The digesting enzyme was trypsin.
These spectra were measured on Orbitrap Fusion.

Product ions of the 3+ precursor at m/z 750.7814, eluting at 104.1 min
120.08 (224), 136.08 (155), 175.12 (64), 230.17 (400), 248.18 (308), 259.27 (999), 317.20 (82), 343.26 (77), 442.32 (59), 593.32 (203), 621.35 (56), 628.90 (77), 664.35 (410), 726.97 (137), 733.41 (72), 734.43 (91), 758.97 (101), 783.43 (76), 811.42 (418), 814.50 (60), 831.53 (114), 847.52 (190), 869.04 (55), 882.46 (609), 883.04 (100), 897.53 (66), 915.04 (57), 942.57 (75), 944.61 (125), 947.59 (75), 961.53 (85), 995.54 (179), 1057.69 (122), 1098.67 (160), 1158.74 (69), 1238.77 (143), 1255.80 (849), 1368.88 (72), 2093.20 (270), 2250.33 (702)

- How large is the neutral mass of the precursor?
  M = (m/z − 1.00728) × 3 = 2249.322 Da.

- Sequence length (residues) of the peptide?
  Residue count: 16.

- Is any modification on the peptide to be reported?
  Yes, a TMT 6/10/11-plex tag on the N-terminus and a TMT 6/10/11-plex tag on K15.

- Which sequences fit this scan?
  [+229.1629]-SFEAFAIPTIIGEIK[+229.1629]R
Probability: 99%
Other candidates: none found

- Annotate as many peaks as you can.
  175.12 -> y1, 831.53 -> y5, 944.61 -> y6, 1057.69 -> y7, 1158.74 -> y8, 1255.80 -> y9, 1368.88 -> y10, 317.20 -> b1, 593.32 -> b3, 664.35 -> b4, 811.42 -> b5, 882.46 -> b6, 995.54 -> b7, 814.50 -> y5-NH3, 1238.77 -> y9-NH3, 783.43 -> a5, 2250.33 -> parent, 120.08 -> immonium F, 230.17 -> whole tag

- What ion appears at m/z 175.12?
  m/z 175.12: y1, the last residue (R), charge 1+.